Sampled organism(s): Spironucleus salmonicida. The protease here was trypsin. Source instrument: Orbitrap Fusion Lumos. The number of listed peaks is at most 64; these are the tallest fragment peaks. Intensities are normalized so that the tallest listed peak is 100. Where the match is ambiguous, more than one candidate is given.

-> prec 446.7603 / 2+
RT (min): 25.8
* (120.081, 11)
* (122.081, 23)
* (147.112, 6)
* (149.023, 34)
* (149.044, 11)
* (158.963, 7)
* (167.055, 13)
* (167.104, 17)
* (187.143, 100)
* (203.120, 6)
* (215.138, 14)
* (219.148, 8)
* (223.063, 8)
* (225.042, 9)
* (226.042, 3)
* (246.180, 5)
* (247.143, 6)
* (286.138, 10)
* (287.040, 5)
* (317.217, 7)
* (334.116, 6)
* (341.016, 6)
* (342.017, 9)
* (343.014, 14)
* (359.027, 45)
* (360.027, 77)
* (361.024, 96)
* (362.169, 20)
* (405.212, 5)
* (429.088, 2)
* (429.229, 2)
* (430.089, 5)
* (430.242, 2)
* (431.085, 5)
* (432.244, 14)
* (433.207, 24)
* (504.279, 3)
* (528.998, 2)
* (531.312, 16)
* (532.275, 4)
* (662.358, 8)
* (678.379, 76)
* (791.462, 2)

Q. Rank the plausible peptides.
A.
- TLFVDAVK (confident, 99%)

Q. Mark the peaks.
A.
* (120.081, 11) Imm-F
* (122.081, 23) ?
* (147.112, 6) y1
* (149.023, 34) ?
* (149.044, 11) ?
* (158.963, 7) ?
* (167.055, 13) ?
* (167.104, 17) ?
* (187.143, 100) a2
* (203.120, 6) ?
* (215.138, 14) b2
* (219.148, 8) ?
* (223.063, 8) ?
* (225.042, 9) ?
* (226.042, 3) ?
* (246.180, 5) y2
* (247.143, 6) ?
* (286.138, 10) internal VDA
* (287.040, 5) ?
* (317.217, 7) y3
* (334.116, 6) ?
* (341.016, 6) ?
* (342.017, 9) ?
* (343.014, 14) ?
* (359.027, 45) ?
* (360.027, 77) ?
* (361.024, 96) ?
* (362.169, 20) internal FVD
* (405.212, 5) ?
* (429.088, 2) ?
* (429.229, 2) ?
* (430.089, 5) ?
* (430.242, 2) ?
* (431.085, 5) ?
* (432.244, 14) y4
* (433.207, 24) internal FVDA
* (504.279, 3) ?
* (528.998, 2) ?
* (531.312, 16) y5
* (532.275, 4) ?
* (662.358, 8) ?
* (678.379, 76) y6
* (791.462, 2) y7

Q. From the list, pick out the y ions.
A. y1, y2, y3, y4, y5, y6 and y7.